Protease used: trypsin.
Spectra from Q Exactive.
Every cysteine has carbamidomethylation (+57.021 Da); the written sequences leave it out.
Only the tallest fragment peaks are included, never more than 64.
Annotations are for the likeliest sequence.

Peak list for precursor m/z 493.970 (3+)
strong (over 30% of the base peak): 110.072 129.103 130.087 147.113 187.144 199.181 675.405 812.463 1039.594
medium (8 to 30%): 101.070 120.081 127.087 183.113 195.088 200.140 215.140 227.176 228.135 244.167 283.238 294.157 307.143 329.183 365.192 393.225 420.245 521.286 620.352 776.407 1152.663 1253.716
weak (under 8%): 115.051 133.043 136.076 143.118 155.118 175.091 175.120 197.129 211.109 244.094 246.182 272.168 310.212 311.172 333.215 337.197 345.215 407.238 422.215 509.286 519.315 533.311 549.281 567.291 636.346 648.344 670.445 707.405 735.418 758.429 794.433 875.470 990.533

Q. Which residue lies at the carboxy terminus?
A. Residue: lysine (K).

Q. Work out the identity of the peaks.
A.
147.113,y1
246.182,y2
333.215,y3
420.245,y4
519.315,y5
675.405,y7
812.463,y8
1039.594,y11
1253.716,y13
227.176,b2
129.103,y1-H2O
130.087,y1-NH3
310.212,b3-H2O
199.181,a2
115.051,int(GG)
187.144,int(IT-CO)
195.088,int(HG)
197.129,int(IT-H2O)
215.140,int(IT)
228.135,int(IGG)
294.157,int(HGV)
329.183,int(TIGG)
365.192,int(GGIH)
393.225,int(HGVV)
407.238,int(IHGV)
110.072,immonium H

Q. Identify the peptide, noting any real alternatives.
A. IITIGGIHGVVSSVK
How sure: almost certain
Runners-up: none in contention

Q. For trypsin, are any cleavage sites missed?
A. None.

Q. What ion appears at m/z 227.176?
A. mz=227.176; ion=b2; description=the first 2 residues (II), charge 1+